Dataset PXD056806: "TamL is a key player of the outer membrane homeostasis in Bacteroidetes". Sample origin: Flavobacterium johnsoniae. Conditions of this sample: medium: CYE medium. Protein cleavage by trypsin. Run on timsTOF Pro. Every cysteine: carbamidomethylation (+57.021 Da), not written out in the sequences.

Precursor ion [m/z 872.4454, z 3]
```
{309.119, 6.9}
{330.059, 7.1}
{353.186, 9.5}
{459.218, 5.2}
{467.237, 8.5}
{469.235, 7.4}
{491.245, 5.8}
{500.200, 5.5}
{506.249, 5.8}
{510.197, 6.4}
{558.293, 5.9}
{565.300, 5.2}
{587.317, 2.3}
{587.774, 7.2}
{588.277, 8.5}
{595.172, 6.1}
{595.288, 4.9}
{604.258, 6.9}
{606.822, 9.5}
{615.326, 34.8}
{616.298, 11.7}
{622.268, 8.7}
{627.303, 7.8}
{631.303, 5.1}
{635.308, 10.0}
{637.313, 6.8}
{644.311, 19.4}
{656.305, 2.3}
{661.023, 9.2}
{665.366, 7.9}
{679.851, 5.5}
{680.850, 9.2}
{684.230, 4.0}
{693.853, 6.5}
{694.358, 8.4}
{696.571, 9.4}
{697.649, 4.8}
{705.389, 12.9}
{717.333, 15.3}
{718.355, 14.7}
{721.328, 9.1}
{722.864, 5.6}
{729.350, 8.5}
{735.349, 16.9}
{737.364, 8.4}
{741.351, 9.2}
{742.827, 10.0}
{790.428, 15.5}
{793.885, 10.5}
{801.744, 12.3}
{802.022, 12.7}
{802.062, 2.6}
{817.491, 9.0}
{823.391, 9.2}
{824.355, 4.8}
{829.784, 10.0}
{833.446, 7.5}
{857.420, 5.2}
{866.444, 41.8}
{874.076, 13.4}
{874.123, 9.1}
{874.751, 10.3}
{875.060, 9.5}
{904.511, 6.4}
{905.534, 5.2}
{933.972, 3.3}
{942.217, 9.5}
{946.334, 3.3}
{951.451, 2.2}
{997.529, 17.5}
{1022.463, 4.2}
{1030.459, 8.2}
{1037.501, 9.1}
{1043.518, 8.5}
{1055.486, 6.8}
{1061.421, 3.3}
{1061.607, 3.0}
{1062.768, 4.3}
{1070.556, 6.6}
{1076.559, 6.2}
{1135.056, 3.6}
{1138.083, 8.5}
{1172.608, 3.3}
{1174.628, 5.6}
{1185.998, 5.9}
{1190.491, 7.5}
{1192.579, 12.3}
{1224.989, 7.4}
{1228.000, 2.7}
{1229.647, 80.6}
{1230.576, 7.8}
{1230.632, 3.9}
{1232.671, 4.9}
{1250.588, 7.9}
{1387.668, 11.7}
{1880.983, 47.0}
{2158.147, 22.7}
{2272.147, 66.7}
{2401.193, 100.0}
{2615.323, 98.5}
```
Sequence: TLEDYISQSHLVGPNGSLTQQISK
Conf.: almost certain, 99%
Runners-up: none
PTMs: none
Molecular formula: C113H183N31O40
Precursor mass error: -3.6 ppm
Explained intensity: 54%
Protein match: Replication-associated recombination protein A (SAMN05444388_103400, A0A1M5LAJ1)
Position in protein: 13-36
Order taken from the database: T1-L2, D4-Y5, S7-Q8, S9-H10, P14-G16, L18-Q21, I22-K24
Fragment annotation: 587.774 b10++; 588.277 b10++ 13C; 604.258 b5-H2O; 606.822 y12-NH3++; 615.326 y12++; 622.268 b5; 635.308 b11-H2O++; 644.311 b11++; 693.853 b12++; 694.358 b12++ 13C; 717.333 b6-H2O; 735.349 b6; 817.491 y7; 833.446 y16++; 866.444 precursor-H2O+++; 904.511 y8; 997.529 y19++; 1070.556 y20-NH3++; 1135.056 b21++; 1172.608 y11; 1192.579 y22-NH3++; 1229.647 y12; 1880.983 y18; 2272.147 y21; 2401.193 y22; 2615.323 precursor